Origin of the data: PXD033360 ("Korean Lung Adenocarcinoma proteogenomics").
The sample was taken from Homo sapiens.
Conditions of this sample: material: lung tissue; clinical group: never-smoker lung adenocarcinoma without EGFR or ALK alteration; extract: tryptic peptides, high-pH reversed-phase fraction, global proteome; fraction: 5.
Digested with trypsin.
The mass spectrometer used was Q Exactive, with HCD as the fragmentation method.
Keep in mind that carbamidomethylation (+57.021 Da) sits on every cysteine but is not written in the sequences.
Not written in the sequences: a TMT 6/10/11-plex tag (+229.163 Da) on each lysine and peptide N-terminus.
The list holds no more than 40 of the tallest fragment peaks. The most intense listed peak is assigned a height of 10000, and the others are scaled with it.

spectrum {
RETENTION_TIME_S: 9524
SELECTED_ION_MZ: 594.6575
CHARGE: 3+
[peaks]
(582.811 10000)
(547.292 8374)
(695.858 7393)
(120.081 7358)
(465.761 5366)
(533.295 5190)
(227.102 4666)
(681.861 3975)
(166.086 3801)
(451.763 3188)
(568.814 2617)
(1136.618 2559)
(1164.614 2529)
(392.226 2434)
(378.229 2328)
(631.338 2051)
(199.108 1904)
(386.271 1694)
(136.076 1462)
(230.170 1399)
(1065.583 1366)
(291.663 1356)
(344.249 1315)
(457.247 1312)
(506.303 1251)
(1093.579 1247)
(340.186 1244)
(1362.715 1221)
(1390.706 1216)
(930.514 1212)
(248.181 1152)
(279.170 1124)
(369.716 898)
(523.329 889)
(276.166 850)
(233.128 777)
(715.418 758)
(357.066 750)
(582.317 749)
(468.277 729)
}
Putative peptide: RHPYFYAPELLF
Probability correct: 99%
Alternatives: none found
Modifications: only the fixed ones; Precursor error: +0.2 ppm; Share of listed intensity explained: 74%; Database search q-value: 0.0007; Source protein: Albumin (ALB, P02768); Protein positions: 169-180; Protein's organism: Homo sapiens; Measured neutral mass: 1780.951 Da; Termini: one end was not made by the enzyme; Order not fixed by the main ion series: P3-Y4
Peak annotations:
- 166.086: y1
- 279.170: y2
- 386.271: b1
- 523.329: b2
- 392.226: b4^2
- 930.514: b5
- 465.761: b5^2
- 1093.579: b6
- 547.292: b6^2
- 1164.614: b7
- 582.811: b7^2
- 631.338: b8^2
- 1390.706: b9
- 695.858: b9^2
- 506.303: b2-17
- 457.247: b5-17^2
- 1065.583: a6
- 1136.618: a7
- 1362.715: a9
- 199.108: int. PE-28
- 227.102: int. PE
- 340.186: int. PEL
- 120.081: Imm-F
- 136.076: Imm-Y
- 230.170: cleaved tag